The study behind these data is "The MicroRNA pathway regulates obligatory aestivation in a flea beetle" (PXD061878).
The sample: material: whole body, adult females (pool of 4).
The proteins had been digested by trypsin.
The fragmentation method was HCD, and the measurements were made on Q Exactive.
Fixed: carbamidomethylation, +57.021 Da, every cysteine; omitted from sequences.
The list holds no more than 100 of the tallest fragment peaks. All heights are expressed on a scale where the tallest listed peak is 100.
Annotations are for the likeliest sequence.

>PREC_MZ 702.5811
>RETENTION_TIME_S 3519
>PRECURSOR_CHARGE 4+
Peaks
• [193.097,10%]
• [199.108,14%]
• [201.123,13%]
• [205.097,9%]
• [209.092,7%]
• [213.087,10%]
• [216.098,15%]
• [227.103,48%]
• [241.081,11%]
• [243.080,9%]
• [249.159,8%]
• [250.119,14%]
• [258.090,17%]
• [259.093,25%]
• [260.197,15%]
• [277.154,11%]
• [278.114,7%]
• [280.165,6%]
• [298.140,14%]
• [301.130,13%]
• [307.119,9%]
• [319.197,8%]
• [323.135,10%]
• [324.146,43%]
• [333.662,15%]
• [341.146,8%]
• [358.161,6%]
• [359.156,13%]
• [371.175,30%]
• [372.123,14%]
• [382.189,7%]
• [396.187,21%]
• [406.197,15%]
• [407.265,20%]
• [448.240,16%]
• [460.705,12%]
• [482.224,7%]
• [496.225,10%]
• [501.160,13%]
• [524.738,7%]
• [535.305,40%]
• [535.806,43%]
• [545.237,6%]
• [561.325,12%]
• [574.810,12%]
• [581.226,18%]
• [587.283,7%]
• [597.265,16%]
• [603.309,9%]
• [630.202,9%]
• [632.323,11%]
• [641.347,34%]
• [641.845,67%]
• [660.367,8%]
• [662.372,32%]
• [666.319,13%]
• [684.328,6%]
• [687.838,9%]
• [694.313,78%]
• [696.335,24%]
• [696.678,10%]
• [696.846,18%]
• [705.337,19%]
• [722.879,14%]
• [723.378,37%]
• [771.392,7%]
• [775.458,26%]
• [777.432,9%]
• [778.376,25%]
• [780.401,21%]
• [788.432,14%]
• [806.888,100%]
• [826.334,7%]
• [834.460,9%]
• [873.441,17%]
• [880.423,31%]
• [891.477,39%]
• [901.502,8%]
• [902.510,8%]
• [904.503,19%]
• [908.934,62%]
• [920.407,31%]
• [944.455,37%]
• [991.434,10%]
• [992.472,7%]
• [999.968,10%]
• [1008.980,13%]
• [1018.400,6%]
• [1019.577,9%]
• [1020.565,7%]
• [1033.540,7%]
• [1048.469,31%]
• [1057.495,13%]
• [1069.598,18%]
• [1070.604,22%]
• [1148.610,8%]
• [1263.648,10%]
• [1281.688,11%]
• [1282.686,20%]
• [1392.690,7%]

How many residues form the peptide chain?
The peptide is 24 residues long.

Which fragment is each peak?
y2 = 260.20, y3 = 407.27, y6 = 777.43, y7 = 834.46, y8 = 891.48, y9 = 1019.58, y10 = 1148.61, y10 2+ = 574.81, y11 = 1263.65, y11 2+ = 632.32, y12 = 1392.69, y12 2+ = 696.85, y13 2+ = 778.38, y14 2+ = 806.89, y15 2+ = 880.42, y15 3+ = 587.28, y16 2+ = 908.93, y17 2+ = 944.46, y18 2+ = 1008.98, y19 2+ = 1057.50, y19 3+ = 705.34, b2 = 324.15, b4 = 581.23, b5 = 694.31, b6 2+ = 396.19, b7 = 920.41, b7 2+ = 460.71, b8 = 991.43, b8 2+ = 496.23, b9 = 1048.47, b9 2+ = 524.74, y12-H2O 2+ = 687.84, y18-H2O 2+ = 999.97, a5 = 666.32, int PE-CO = 199.11, int GF = 205.10, int PE-H2O = 209.09, int PE = 227.10, int PC = 258.09, int PEA = 298.14, int PCL = 371.18

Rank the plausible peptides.
WHPCLPEAGFGYEDEKGGPCIFLK (secure)